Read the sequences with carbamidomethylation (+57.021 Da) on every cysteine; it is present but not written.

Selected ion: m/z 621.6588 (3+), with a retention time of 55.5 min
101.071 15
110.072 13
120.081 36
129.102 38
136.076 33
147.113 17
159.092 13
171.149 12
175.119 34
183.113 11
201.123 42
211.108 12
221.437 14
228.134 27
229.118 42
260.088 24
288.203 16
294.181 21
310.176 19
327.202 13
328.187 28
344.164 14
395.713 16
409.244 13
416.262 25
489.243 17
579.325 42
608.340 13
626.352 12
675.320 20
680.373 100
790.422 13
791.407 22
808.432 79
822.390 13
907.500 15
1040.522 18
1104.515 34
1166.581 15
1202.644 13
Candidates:
1. Q[Deamidated]VVVQAASGDVQTYQIR 95%
PTMs: deamidation on Q1
Error: +0.6 ppm
Bond coverage: 11 of 16
From protein: Cyclic AMP-responsive element-binding protein 1 (CREB1, P16220)
Position in protein: 225-241
Observed mass: 1861.955 Da
Stretches of unproven order: Q1-V2, V4-A6, S8-D10
Assigned peaks:
101.071 15 immonium Q
110.072 13 none
120.081 36 none
129.102 38 none
136.076 33 immonium Y
147.113 17 none
159.092 13 none
171.149 12 none
175.119 34 y1
183.113 11 none
201.123 42 a2
211.108 12 b2-H2O
221.437 14 none
228.134 27 internal VQ
229.118 42 b2
260.088 24 internal SGD
288.203 16 y2
294.181 21 none
310.176 19 b3-H2O
327.202 13 internal VVQ
328.187 28 b3
344.164 14 none
395.713 16 y6-H2O²⁺
409.244 13 b4-H2O
416.262 25 y3
489.243 17 none
579.325 42 y4
608.340 13 b6-H2O
626.352 12 b6
675.320 20 none
680.373 100 y5
790.422 13 y6-H2O
791.407 22 y6-NH3
808.432 79 y6
822.390 13 none
907.500 15 y7
1040.522 18 none
1104.515 34 none
1166.581 15 y10
1202.644 13 none

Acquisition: Species: Homo sapiens. Recorded for this sample: material: bladder tissue; method: LC-MS/MS, Q Exactive HF. Fragmentation = HCD.